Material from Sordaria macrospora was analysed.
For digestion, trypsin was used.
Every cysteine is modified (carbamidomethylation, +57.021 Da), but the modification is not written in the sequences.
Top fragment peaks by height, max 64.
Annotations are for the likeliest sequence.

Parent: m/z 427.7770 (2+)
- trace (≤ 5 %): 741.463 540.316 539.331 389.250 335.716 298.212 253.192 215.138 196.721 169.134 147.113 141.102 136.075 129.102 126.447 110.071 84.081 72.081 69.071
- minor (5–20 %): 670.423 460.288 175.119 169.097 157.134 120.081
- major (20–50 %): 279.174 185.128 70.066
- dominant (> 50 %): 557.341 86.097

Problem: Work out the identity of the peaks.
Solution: {"175.119": "y1", "389.250": "y3", "460.288": "y4", "557.341": "y5", "279.174": "y5²⁺", "670.423": "y6", "335.716": "y6²⁺", "741.463": "y7", "185.128": "b2", "298.212": "b3", "539.331": "y5-H2O", "540.316": "y5-NH3", "157.134": "a2", "141.102": "int. PA-CO", "169.097": "int. PA", "215.138": "int. TL", "70.066": "immonium P", "86.097": "immonium L/I"}

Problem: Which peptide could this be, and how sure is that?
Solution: LAIPATLR - 0.99

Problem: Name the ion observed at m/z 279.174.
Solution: That's y5²⁺ at m/z 279.174, in other words the last 5 residues (PATLR), charge 2+.

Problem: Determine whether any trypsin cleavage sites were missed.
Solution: No site was missed.